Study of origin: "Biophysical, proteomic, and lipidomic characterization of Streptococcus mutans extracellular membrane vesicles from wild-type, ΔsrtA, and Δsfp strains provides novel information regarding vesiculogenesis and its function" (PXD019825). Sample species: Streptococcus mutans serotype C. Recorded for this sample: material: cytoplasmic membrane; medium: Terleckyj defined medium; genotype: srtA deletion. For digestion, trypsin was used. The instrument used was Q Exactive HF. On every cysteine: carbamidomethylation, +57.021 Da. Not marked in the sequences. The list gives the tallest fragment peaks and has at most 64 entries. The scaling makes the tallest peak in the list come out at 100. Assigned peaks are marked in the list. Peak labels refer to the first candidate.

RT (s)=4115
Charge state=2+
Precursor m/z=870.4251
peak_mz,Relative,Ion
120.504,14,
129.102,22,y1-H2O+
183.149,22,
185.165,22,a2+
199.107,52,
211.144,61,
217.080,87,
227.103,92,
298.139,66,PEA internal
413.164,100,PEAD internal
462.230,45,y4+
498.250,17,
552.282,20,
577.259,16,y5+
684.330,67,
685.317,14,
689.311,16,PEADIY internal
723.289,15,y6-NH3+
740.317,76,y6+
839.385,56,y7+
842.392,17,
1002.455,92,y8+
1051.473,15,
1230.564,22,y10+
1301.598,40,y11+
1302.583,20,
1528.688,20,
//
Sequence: VLPEADIYVYDNNSK
Confidence in the match: confident
Theoretical neutral mass: 1738.8414 Da
Bonds covered: 7 of 14
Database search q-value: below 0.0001
Measured neutral mass: 1738.836 Da
Residues the ladder does not order: V1-E4, D6-I7, N12-K15